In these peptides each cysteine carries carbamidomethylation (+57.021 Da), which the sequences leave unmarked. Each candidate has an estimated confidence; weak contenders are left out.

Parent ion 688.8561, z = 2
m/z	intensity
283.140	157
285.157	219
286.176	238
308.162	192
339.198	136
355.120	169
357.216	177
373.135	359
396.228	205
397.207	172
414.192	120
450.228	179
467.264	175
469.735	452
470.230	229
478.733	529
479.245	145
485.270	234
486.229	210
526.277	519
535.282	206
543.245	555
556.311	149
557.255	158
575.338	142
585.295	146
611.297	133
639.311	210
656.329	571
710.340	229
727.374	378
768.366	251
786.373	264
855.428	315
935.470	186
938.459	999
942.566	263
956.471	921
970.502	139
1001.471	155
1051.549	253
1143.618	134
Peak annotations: {"308.162": "y3 +AAF", "285.157": "b3 +AVN", "543.245": "b5 +EE", "656.329": "b6 +I", "727.374": "b7 +A", "855.428": "b8 +Q", "956.471": "b9 +T", "639.311": "b6-NH3", "710.340": "b7-NH3", "938.459": "b9-H2O", "1051.549": "b10-H2O", "286.176": "internal TLA", "357.216": "internal TLAA", "373.135": "internal NEE"}
Top hit: AVNEEIAQTLAAF - 99%
Elemental formula: C61H97N15O21
Matched intensity: 49%
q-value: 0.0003
Protein match: adenosine deaminase (add, Q1DC52)
Residues: 332-344
Taxon: Myxococcus xanthus
Observed mass: 1375.698 Da
Peptide ends: one end was not made by the enzyme
Residues whose order the peaks leave open: A1-N3, A11-F13

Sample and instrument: Organism(s): Myxococcus xanthus DK 1622. Sample conditions: strain: DK1622 background; material: cells. The protease here was trypsin. The peptide ions were fragmented by HCD; the mass spectrometer was Orbitrap Exploris 480.